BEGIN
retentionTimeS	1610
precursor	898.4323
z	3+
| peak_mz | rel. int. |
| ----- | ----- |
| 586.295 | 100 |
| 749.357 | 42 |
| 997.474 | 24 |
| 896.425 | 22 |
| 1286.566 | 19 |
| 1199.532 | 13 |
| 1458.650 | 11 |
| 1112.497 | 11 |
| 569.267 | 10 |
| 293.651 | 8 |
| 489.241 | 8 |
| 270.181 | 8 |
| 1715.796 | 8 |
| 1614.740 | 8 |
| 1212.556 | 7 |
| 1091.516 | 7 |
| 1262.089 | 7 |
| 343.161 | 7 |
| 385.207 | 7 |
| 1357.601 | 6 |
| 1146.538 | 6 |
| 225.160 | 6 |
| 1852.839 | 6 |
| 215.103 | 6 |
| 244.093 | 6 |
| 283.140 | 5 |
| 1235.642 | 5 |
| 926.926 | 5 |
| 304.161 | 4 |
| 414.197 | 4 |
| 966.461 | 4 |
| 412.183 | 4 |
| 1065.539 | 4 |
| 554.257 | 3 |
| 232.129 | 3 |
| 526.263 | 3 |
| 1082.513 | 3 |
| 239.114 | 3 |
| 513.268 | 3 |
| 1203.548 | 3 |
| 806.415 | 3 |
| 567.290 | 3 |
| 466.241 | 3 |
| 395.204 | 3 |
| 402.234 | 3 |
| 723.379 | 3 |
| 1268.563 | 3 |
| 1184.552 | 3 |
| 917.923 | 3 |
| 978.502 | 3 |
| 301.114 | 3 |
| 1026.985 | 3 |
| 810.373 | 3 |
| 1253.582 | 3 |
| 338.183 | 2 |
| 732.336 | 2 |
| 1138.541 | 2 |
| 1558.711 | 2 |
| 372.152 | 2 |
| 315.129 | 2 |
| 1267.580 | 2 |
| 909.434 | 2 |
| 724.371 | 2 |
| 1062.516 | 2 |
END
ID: AVVDQGATVHTGVTASSDTFYPGQER
Probability correct: 99%
Elemental formula: C115H177N33O42 | Precursor mass error: +0.8 ppm | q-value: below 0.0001 | Protein match: Uridine phosphorylase (udp, B6ENM3) | Protein positions: 142-167 | Order not shown by the fragments: A1-V2, G6-A7, T8-V9, G12-V13, G23-Q24, E25-R26
Marked peaks:
m/z 215.103: int. VD
m/z 239.114: int. HT
m/z 244.093: int. DQ
m/z 270.181: b3
m/z 283.140: int. PGQ
m/z 293.651: y5++
m/z 301.114: int. DQG
m/z 304.161: y2
m/z 315.129: int. GQE
m/z 338.183: int. TVH
m/z 343.161: int. VDQ
m/z 372.152: int. DQGA
m/z 385.207: b4
m/z 395.204: int. VHTG
m/z 412.183: int. TFY
m/z 489.241: y4
m/z 513.268: b5
m/z 569.267: y5-NH3
m/z 586.295: y5
m/z 732.336: y6-NH3
m/z 749.357: y6
m/z 896.425: y7
m/z 917.923: y17-H2O++
m/z 926.926: y17++
m/z 978.502: b10
m/z 997.474: y8
m/z 1026.985: y19++
m/z 1112.497: y9
m/z 1146.538: y22-NH3++
m/z 1199.532: y10
m/z 1203.548: y23-H2O++
m/z 1212.556: y23++
m/z 1235.642: b13
m/z 1253.582: y24-NH3++
m/z 1262.089: y24++
m/z 1268.563: y11-H2O
m/z 1286.566: y11
m/z 1357.601: y12
m/z 1458.650: y13
m/z 1614.740: y15
m/z 1715.796: y16
m/z 1852.839: y17

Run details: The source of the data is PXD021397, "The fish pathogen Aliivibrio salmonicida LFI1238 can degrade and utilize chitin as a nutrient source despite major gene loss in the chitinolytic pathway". The sample was taken from Aliivibrio salmonicida LFI1238. Experimental condition: strain: LFI1238; medium: minimal medium with 1% beta-chitin as sole carbon source; time: mid-exponential phase. Protease for the digest: trypsin. MS/MS on Q Exactive, fragmentation by HCD.